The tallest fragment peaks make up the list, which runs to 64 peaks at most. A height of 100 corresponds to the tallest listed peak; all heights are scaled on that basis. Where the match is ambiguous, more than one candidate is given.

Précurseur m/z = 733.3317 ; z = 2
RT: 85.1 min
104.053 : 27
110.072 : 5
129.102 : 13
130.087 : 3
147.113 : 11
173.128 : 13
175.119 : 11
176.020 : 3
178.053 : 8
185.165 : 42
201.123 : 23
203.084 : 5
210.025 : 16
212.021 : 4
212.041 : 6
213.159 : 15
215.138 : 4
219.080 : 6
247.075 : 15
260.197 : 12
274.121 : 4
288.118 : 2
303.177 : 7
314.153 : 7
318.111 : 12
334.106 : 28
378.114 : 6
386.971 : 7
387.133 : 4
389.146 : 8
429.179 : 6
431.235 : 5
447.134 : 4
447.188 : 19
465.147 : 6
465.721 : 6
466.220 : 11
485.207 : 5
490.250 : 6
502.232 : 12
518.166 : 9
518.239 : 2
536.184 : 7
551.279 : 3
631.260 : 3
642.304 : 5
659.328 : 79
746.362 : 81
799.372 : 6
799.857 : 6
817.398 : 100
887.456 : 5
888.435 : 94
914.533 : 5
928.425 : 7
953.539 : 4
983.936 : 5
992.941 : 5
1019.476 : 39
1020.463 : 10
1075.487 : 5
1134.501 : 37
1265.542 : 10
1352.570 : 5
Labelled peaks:
- y1 +R, 175.119
- y3 +GA, 303.177
- y4 +Q, 431.235
- y6 +PM, 659.328
- y7 +S, 746.362
- y8 +A, 817.398
- y9 +A, 888.435
- y10 +M, 1019.476
- y11 +D, 1134.501
- y12 +M, 1265.542
- y13 +S, 1352.570
- b2 +LS, 201.123
- b4 +MD, 447.188
- y6-NH3, 642.304
- b3-H2O, 314.153
- b4-H2O, 429.179
- b6-H2O, 631.260
- a2, 173.128
- int. MA, 203.084
- int. SM, 219.080
- int. MD, 247.075
- int. MAA, 274.121
- int. DMA, 318.111
- int. SMD, 334.106
- int. MDM, 378.114
- int. DMAA, 389.146
- int. SMDM, 465.147
- M immonium, 104.053
Top candidate: LSMDMAASPMQGAR
Chance of being right: 99%
Theoretical neutral mass: 1464.6523 Da
Matched intensity: 71%
Bonds covered: 11 of 13
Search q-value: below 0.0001
From protein: Amino-acid acetyltransferase (argA, P22567)
Protein positions: 107-120
Taxon: Pseudomonas aeruginosa
Neutral mass: 1464.649 Da
Residues the ladder does not order: P9-M10, G12-A13

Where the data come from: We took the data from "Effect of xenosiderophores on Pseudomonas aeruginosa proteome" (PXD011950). The biological material was derived from Pseudomonas aeruginosa PAO1. Conditions of this sample: strain: PAO1; material: cell lysate; medium: iron-starvation medium. Proteins were proteolysed with trypsin. Mass spectrometer used: Q Exactive.